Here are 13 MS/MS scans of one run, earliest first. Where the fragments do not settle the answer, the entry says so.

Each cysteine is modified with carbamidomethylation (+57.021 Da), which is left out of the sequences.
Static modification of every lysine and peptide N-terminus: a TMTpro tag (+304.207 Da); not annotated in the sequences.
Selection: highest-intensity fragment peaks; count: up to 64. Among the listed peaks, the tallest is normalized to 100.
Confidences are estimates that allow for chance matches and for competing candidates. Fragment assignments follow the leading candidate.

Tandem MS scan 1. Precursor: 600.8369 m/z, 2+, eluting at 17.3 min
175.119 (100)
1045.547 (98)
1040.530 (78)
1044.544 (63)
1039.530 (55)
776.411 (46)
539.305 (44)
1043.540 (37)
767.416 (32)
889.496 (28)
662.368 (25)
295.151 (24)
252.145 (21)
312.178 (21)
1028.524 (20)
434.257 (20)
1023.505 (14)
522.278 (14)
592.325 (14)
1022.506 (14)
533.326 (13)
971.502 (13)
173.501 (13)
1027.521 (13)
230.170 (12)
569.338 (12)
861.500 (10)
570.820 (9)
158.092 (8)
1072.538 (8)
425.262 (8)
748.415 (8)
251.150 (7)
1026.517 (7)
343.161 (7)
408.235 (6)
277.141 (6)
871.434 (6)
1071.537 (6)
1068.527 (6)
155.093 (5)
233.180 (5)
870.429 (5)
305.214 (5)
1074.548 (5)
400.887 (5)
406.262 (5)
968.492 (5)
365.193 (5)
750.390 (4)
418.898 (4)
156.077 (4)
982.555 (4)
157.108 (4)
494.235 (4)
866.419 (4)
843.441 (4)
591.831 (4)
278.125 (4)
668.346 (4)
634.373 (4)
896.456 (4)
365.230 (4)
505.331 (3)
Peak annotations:
157.108: y1-H2O
158.092: y1-NH3
175.119: y1
251.150: internal IH
295.151: y2-NH3
305.214: whole tag
312.178: y2
343.161: internal VEN
365.193: internal NIH
406.262: a1
408.235: y3-NH3
425.262: y3
434.257: b1
494.235: internal ENIH
505.331: a2
522.278: y4-NH3
533.326: b2
539.305: y4
591.831: parent-H2O++
592.325: parent-NH3++
634.373: a3
662.368: b3
668.346: y5
748.415: a4
750.390: y6-NH3
767.416: y6
776.411: b4
861.500: a5
889.496: b5
Candidate: EVENIHR
Confidence: 0.40
Lower-ranked matches: EVNEIHR (confidence 0.30); none of these (confidence 0.30)

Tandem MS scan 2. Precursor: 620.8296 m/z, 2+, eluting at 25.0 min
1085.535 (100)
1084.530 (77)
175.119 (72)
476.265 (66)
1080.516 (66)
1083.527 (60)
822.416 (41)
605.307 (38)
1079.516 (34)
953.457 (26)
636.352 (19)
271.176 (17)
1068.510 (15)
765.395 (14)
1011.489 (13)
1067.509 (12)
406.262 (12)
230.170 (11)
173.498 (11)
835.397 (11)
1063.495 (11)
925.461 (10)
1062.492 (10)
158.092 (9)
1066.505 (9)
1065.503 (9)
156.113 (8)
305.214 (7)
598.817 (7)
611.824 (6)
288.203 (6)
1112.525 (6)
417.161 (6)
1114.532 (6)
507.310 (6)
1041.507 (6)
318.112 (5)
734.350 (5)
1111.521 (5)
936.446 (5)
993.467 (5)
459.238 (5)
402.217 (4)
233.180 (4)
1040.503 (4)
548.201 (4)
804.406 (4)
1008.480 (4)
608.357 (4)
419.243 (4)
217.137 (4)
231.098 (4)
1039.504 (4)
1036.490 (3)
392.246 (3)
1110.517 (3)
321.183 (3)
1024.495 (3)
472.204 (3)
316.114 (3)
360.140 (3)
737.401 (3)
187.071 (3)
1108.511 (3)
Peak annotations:
158.092: y1-NH3
175.119: y1
271.176: y2-NH3
288.203: y2
305.214: whole tag
316.114: internal EEG
318.112: internal EGM
360.140: internal TEE
402.217: y3-NH3
406.262: b1
417.161: internal TEEG
419.243: y3
459.238: y4-NH3
476.265: y4
507.310: b2
605.307: y5
608.357: a3
611.824: parent-H2O++
636.352: b3
734.350: y6
737.401: a4
765.395: b4
804.406: b5-H2O
822.416: b5
835.397: y7
925.461: a6
953.457: b6
Candidate: TTEEGMIR
Confidence: 0.99
Molecular formula: C45[13C]7H90N12[15N]2O18S
Theoretical neutral mass: 1239.6454 Da
Precursor mass error: -0.6 ppm
Cleavages seen: 7 of 7
Protein match: Glutamate receptor 1 (Gria1, P19490)

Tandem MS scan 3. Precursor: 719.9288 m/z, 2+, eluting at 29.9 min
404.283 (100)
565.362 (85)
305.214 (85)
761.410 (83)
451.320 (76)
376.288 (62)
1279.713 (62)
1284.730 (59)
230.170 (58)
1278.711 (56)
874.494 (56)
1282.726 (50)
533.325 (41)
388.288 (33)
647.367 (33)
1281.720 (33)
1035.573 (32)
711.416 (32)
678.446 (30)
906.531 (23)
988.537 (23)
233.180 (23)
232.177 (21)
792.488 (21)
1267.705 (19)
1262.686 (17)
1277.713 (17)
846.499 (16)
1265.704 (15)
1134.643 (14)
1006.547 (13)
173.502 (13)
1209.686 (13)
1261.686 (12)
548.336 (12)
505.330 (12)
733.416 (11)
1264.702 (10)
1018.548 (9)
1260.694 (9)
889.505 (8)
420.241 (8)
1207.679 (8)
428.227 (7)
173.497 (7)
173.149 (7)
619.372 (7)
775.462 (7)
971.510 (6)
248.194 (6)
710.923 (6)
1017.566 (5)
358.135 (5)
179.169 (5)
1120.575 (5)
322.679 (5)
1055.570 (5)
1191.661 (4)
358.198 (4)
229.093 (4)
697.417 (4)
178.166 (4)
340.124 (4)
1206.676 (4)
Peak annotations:
229.093: internal NN
305.214: whole tag
340.124: internal ENN-H2O
358.135: internal ENN
376.288: a1
404.283: b1
451.320: y1
505.330: a2
533.325: b2
548.336: y2-NH3
565.362: y2
619.372: a3
647.367: b3
678.446: y3
710.923: parent-H2O++
711.416: parent-NH3++
733.416: a4
761.410: b4
775.462: y4-NH3
792.488: y4
846.499: a5
874.494: b5
889.505: y5-NH3
906.531: y5
971.510: b6-NH3
988.537: b6
1017.566: y6-H2O
1018.548: y6-NH3
1035.573: y6
Candidate: VENNINK
Confidence: 0.99
Molecular formula: C50[13C]14H109N13[15N]4O19
Theoretical neutral mass: 1437.8437 Da
Precursor mass error: -0.4 ppm
Cleavages seen: 6 of 6
Protein match: Glutamate receptor ionotropic, delta-2 (Grid2, Q63226)

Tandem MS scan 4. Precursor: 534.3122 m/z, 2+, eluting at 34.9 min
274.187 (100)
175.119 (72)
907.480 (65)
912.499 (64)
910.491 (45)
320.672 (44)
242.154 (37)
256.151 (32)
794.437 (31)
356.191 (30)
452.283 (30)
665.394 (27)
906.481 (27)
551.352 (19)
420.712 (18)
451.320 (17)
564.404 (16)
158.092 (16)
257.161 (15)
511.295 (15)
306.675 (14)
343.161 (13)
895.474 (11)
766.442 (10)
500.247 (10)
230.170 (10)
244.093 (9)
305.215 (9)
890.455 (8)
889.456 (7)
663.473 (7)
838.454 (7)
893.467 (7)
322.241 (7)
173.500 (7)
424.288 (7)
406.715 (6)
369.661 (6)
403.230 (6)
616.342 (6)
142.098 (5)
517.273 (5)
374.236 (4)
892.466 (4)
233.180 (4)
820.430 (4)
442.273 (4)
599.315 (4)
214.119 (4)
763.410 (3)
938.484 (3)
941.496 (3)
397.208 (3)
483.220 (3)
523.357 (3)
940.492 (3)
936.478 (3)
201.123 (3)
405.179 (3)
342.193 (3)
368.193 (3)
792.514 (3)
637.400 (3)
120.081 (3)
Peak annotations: no ion series assigned
Candidate: unknown

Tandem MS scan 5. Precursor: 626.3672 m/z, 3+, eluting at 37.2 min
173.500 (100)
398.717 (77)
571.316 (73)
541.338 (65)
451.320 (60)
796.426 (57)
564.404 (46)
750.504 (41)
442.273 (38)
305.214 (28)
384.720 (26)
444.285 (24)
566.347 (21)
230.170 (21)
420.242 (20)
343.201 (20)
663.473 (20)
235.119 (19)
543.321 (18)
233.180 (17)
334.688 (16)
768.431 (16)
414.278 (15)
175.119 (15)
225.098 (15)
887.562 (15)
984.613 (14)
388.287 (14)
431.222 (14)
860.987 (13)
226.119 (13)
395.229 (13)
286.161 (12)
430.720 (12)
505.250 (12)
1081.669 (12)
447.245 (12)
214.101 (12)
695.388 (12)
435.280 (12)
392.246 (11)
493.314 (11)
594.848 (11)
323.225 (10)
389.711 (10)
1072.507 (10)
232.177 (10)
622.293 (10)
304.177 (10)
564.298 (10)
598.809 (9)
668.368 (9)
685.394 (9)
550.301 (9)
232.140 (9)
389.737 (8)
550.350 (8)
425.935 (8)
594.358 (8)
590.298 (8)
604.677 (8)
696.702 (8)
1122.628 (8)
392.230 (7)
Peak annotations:
225.098: internal HS
226.119: internal PQ
235.119: internal PH
286.161: b2++
305.214: whole tag
334.688: b3++
389.711: b4-H2O++
398.717: b4++
414.278: a1
435.280: y5-H2O++
442.273: b1
444.285: y5++
447.245: b5++
451.320: y1
541.338: y7++
543.321: a2
564.298: b7++
564.404: y2
571.316: b2
598.809: b8-H2O++
663.473: y3
668.368: b3
750.504: y4
768.431: a4
796.426: b4
887.562: y5
984.613: y6
1081.669: y7
Candidate: HEPQPPHSVLK
Confidence: 0.99
Molecular formula: C73[13C]14H139N19[15N]4O22
Theoretical neutral mass: 1876.0816 Da
Precursor mass error: -1.0 ppm
Cleavages seen: 10 of 10
Protein match: NCK interacting protein with SH3 domain (Nckipsd, D3ZWX4)

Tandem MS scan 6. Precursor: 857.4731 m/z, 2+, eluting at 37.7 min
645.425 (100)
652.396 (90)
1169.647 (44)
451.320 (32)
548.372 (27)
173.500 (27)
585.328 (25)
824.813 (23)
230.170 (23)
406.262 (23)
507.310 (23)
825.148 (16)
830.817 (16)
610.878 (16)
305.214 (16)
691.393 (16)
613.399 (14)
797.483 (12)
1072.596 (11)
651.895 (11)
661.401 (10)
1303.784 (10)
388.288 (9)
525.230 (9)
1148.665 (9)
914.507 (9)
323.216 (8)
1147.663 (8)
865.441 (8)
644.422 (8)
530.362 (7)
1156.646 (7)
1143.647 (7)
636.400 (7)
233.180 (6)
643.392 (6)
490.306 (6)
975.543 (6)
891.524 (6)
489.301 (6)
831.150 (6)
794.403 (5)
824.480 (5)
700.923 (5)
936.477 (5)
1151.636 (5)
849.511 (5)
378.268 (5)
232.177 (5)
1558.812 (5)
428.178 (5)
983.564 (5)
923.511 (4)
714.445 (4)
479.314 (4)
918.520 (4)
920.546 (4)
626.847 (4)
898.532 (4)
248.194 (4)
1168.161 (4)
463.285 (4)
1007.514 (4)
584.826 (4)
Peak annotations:
305.214: whole tag
378.268: a1
406.262: b1
451.320: y1
636.400: y3
794.403: b4
849.511: y6
865.441: b5
920.546: y7
936.477: b6
1007.514: b7
Candidate: TMEQAAAAANK
Confidence: 0.90
Molecular formula: C60[13C]14H126N16[15N]4O23S
Theoretical neutral mass: 1712.9377 Da
Precursor mass error: -3.5 ppm
Cleavages seen: 7 of 10

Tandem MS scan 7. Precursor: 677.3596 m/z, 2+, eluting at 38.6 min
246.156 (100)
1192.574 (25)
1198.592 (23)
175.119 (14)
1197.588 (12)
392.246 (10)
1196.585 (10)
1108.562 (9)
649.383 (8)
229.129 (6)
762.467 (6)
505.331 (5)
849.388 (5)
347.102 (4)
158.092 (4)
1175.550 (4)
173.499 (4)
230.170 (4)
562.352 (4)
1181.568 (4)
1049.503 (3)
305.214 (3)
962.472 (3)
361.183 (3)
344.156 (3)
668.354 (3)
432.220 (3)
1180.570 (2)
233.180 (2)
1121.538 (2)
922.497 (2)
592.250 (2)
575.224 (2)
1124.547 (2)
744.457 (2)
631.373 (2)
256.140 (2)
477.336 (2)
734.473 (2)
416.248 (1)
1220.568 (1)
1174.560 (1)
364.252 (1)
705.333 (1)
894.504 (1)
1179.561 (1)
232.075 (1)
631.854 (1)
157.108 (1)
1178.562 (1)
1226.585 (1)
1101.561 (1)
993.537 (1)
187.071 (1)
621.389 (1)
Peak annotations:
157.108: y1-H2O
158.092: y1-NH3
175.119: y1
229.129: y2-NH3
246.156: y2
305.214: whole tag
364.252: a1
392.246: b1
477.336: a2
505.331: b2
562.352: b3
668.354: parent-H2O++
849.388: y8
962.472: y9
1108.562: b8
Candidate: SLGGTVCEAR
Confidence: 0.50
Lower-ranked matches: none of these (confidence 0.50)

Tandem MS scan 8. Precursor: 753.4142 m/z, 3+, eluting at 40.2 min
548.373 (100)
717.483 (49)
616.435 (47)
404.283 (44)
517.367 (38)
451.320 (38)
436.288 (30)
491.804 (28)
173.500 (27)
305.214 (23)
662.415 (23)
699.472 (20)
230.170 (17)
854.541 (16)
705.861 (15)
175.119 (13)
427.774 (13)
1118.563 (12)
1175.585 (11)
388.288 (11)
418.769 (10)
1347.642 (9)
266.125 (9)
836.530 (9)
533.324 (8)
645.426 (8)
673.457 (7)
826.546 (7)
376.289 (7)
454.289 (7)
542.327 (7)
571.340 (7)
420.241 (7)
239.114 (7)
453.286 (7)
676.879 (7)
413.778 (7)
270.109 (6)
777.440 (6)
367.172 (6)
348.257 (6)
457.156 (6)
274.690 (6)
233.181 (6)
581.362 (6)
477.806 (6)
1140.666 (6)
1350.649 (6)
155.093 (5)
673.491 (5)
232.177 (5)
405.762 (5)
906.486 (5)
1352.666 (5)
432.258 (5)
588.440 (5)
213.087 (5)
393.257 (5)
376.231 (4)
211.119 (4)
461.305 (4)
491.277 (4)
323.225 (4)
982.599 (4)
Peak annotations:
211.119: internal TH-CO
213.087: internal PD
239.114: internal TH
266.125: internal HQ
270.109: internal GPD
274.690: y2++
305.214: whole tag
367.172: internal THQ
376.289: a1
404.283: b1
418.769: b5-H2O++
427.774: b5++
451.320: y1
457.156: internal PDED
491.804: b6++
517.367: b2
533.324: b7-H2O++
542.327: b7++
548.373: y2
588.440: a3
616.435: b3
662.415: y3
676.879: b10++
699.472: b4-H2O
717.483: b4
777.440: y4
826.546: a5
836.530: b5-H2O
854.541: b5
906.486: y5
982.599: b6
1118.563: y7
1140.666: b8
1175.585: y8
Candidate: VLVTHQTGPDEDNPK
Confidence: 0.99
Molecular formula: C86[13C]14H162N22[15N]4O32
Theoretical neutral mass: 2257.2200 Da
Precursor mass error: +0.4 ppm
Cleavages seen: 13 of 14
Protein match: Plexin-A4 (Plxna4, D3ZES7)

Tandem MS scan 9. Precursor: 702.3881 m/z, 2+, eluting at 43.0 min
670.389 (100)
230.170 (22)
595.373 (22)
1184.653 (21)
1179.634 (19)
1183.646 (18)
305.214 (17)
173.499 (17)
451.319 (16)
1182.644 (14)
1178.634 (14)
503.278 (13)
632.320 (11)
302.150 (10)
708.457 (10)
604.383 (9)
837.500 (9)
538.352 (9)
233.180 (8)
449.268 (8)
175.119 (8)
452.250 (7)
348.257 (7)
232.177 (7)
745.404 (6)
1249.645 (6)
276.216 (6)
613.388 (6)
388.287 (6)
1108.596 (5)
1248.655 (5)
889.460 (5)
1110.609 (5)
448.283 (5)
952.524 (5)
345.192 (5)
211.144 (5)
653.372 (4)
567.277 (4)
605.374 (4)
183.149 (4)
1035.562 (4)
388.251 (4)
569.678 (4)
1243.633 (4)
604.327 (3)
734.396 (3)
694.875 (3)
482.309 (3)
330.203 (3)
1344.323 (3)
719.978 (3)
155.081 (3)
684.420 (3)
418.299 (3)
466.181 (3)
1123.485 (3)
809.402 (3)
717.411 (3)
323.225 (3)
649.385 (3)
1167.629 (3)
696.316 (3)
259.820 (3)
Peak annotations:
305.214: whole tag
451.319: y1
452.250: b1
503.278: b2-CH4SO
538.352: y2
567.277: b2
595.373: y3
632.320: b3-CH4SO
670.389: parent-CH4SO++
696.316: b3
708.457: y4
745.404: b4-CH4SO
809.402: b4
837.500: y5
889.460: b6-CH4SO
952.524: y6
Candidate: M(ox)DELGSK
Confidence: 0.99
Molecular formula: C47[13C]14H104N10[15N]4O20S
Theoretical neutral mass: 1402.7623 Da
Precursor mass error: -0.5 ppm
Cleavages seen: 6 of 6

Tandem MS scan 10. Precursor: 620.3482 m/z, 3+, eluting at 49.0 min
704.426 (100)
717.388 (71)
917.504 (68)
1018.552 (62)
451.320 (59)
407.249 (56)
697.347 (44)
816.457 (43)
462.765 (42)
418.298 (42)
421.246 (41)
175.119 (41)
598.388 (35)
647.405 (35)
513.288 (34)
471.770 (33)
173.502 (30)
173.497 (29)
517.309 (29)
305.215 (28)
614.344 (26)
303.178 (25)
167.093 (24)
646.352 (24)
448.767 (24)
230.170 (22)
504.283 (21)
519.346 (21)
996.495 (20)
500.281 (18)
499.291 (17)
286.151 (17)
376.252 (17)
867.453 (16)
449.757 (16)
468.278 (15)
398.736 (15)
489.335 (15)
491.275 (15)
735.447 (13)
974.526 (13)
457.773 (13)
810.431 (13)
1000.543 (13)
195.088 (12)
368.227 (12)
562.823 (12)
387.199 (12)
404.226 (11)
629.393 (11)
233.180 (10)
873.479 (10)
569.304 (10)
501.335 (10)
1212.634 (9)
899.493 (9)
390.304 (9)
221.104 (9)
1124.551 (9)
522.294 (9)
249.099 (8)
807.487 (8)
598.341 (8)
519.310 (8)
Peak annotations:
167.093: internal GH-CO
175.119: y1
195.088: internal GH
286.151: y2-NH3
303.178: y2
305.215: whole tag
387.199: y3-NH3
390.304: a1
404.226: y3
418.298: b1
421.246: b5++
462.765: b6-H2O++
471.770: b6++
500.281: y4-NH3
501.335: b2-H2O
513.288: b7-H2O++
517.309: y4
519.346: b2
522.294: b7++
562.823: b8-H2O++
569.304: y10-H2O++
598.341: b9-H2O++
614.344: parent-H2O+++
629.393: b3-H2O
646.352: y5
647.405: b3
704.426: b4
717.388: y6
816.457: y7
899.493: y8-H2O
917.504: y8
1000.543: y9-H2O
1018.552: y9
1212.634: y11
Candidate: LTQGHTTVAELTQR
Confidence: 0.99
Molecular formula: C73[13C]7H136N22[15N]2O26
Theoretical neutral mass: 1858.0233 Da
Precursor mass error: -0.3 ppm
Cleavages seen: 13 of 13

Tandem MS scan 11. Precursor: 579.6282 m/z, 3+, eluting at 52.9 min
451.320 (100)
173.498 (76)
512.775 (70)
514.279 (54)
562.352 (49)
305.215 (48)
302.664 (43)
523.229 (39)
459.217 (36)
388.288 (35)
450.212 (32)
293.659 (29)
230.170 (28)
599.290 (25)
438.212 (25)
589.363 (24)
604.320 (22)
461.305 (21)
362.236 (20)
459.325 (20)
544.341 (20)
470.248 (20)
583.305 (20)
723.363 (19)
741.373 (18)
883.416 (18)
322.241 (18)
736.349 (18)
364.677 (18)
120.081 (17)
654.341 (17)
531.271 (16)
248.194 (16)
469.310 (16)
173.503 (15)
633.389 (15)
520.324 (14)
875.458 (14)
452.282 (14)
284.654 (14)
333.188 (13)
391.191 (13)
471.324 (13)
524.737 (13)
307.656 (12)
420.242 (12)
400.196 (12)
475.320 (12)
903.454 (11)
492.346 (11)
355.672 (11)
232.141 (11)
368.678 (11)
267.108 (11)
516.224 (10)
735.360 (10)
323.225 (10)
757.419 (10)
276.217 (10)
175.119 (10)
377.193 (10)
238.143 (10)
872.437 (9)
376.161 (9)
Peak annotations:
120.081: Imm-F
175.119: y1
232.141: y2
305.215: whole tag
333.188: y3
368.678: y6++
420.242: b1
470.248: y4
583.305: b2
599.290: y5
654.341: b3
723.363: b4-H2O
736.349: y6
741.373: b4
883.416: y7
Candidate: DYASIFHEHTGR
Confidence: 0.99
Molecular formula: C71[13C]7H114N20[15N]2O23
Theoretical neutral mass: 1735.8603 Da
Precursor mass error: +1.4 ppm
Cleavages seen: 11 of 11
Protein match: Catenin alpha 3 (Ctnna3, A0A0G2JX81)

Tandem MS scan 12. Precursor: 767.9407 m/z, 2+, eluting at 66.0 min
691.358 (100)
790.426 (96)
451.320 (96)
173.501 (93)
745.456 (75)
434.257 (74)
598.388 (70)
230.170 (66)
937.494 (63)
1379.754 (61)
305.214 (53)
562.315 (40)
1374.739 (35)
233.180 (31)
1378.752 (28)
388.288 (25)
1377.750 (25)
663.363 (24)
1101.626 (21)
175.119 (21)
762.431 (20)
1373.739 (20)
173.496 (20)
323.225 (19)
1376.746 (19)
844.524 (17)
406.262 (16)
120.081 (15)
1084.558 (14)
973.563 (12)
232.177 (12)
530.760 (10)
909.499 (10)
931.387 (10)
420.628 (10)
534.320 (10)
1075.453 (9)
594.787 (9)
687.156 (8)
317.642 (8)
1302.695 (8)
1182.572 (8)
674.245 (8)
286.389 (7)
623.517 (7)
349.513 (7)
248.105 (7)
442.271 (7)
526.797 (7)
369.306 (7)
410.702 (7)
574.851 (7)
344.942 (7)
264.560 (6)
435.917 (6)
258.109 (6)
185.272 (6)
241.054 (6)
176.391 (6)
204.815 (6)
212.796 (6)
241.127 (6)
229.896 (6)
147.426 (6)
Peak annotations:
120.081: Imm-F
305.214: whole tag
406.262: a1
434.257: b1
451.320: y1
598.388: y2
745.456: y3
762.431: a4
790.426: b4
909.499: a5
937.494: b5
1084.558: b6
1101.626: y6
Candidate: ELENFFK
Confidence: 0.35
Lower-ranked matches: none of these (confidence 0.65)

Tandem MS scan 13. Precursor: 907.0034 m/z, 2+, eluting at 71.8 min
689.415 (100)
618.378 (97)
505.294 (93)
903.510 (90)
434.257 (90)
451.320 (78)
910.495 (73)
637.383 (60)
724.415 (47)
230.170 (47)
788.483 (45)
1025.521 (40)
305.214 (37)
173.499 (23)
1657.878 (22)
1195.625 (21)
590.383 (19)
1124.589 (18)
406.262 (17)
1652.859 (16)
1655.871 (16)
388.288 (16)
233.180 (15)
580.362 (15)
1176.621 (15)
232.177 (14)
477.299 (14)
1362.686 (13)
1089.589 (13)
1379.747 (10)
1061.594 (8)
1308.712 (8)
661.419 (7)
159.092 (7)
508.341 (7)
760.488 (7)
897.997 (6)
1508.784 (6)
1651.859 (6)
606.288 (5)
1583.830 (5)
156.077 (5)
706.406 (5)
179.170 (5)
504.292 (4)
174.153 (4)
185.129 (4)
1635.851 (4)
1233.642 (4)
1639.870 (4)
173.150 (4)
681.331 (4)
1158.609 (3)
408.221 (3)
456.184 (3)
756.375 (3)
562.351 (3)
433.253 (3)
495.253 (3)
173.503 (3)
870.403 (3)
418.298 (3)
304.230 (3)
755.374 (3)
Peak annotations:
159.092: Imm-W
185.129: internal AL
305.214: whole tag
406.262: a1
434.257: b1
451.320: y1
477.299: a2
505.294: b2
562.351: y2-H2O
580.362: y2
590.383: a3
618.378: b3
637.383: y3
661.419: a4
689.415: b4
706.406: y4-H2O
724.415: y4
760.488: a5
788.483: b5
897.997: parent-H2O++
903.510: b6
910.495: y5
1025.521: y6
1061.594: a7
1089.589: b7
1124.589: y7
1158.609: b8-H2O
1176.621: b8
1195.625: y8
1233.642: b9
1308.712: y9
1362.686: b10
1379.747: y10
Candidate: EALAVDWSGEK
Confidence: 0.99
Molecular formula: C69[13C]14H131N15[15N]4O25
Theoretical neutral mass: 1811.9915 Da
Precursor mass error: +0.4 ppm
Cleavages seen: 10 of 10

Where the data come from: Biological source: Rattus norvegicus. Enzyme: trypsin. Acquired on Orbitrap Fusion with HCD.